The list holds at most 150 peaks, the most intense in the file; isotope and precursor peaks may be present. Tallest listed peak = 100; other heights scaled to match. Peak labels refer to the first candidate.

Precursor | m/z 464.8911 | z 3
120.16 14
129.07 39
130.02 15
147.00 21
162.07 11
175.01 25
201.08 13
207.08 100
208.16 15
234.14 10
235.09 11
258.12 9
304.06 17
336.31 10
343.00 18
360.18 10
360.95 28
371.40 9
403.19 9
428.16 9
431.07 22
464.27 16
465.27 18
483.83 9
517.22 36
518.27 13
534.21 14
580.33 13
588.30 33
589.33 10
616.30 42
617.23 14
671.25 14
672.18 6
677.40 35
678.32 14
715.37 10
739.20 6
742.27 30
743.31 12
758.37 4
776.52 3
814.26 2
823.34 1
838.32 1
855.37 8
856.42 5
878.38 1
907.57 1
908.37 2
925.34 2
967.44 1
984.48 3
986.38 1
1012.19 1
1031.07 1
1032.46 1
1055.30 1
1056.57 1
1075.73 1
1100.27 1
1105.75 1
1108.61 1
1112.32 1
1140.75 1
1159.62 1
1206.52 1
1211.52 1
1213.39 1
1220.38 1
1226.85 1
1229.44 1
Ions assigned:
207.08 a2
129.07 y1-H2O
517.22 y5-NH3
742.27 y7
147.00 y1
304.06 y3-NH3
120.16 F immonium
671.25 y6
534.21 y5
518.27 y5-NH3 M+1
743.31 y7 M+1
235.09 b2
234.14 y2
336.31 y6^2
483.83 y9-H2O^2
428.16 y8^2
403.19 y4-NH3
855.37 y8
672.18 y6 M+1
856.42 y8 M+1
984.48 y9
Sequence: SFCAEIAHNVSSK
Confidence in the match: firm
PTMs: none | Mass error: +0.8 ppm | Matched intensity: 48% | Backbone bonds with an ion: 8 of 12 | Neutral mass: 1391.651 Da | Order taken from the database: S1-F2, C3-A4, N9-S11

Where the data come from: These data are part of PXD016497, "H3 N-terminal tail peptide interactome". The sample comes from Xenopus laevis. Experimental condition: material: egg extract; extract: biotinylated H3.3 N-terminal tail peptide pull-down, streptavidin beads. The protease here was trypsin. Peptides were fragmented with HCD and the spectra were recorded on Orbitrap Fusion. Fragment masses are of low resolution, good to about 0.5 m/z.